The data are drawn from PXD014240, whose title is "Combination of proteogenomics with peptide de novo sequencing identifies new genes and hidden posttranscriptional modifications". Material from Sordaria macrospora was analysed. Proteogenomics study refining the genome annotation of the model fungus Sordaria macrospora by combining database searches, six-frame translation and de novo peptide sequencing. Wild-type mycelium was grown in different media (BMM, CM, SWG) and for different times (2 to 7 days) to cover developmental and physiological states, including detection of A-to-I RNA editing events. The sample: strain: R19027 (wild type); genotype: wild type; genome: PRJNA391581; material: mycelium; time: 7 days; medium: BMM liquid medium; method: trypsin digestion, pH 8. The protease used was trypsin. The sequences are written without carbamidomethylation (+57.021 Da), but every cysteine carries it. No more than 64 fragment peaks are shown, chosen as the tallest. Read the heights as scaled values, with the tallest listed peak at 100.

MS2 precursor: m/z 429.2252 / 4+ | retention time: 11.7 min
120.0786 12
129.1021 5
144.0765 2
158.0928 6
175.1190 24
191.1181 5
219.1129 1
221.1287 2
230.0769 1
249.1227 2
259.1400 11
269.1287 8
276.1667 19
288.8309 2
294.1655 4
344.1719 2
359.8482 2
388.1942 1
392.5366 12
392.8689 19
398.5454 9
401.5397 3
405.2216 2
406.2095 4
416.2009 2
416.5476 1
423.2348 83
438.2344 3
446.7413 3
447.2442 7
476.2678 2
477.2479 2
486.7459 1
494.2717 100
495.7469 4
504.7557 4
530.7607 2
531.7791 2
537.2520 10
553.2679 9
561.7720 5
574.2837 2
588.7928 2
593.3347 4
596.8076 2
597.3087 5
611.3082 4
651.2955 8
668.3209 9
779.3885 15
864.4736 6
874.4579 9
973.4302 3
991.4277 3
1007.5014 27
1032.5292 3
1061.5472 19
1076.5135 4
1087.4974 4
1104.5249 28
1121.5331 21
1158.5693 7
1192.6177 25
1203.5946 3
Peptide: HRQDNKIDNVAFTR
ID confidence: very strong, 99%
PTMs: none | Molecular formula: C72H116N26O23 | Theoretical neutral mass: 1712.8707 Da | Backbone bonds with an ion: 11 of 13 | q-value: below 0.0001 | Source protein: Transketolase-like pyrimidine-binding domain-containing protein (SMACR_04160, A0A8S8ZP83) | Residues: 350-363 | Observed mass: 1712.872 Da | Residues whose order the peaks leave open: H1-R2, Q3-D4
Marked peaks:
ion	m/z
y4	494.2717
y3	423.2348
b9-17	1104.5249
b8	1007.5014
y1	175.1190
y2	276.1667
b6	779.3885
imm F	120.0786
y2-17	259.1400
b4	537.2520
b7-18	874.4579
b5	651.2955
b4^2	269.1287
y1-17	158.0928
int AF-28	191.1181
b2	294.1655
y3-17	406.2095
y5	593.3347
b10-17	1203.5946
b7^2	446.7413
y4-17	477.2479
y3-18	405.2216
int FT-28	221.1287
int FT	249.1227
int AF	219.1129
int DN	230.0769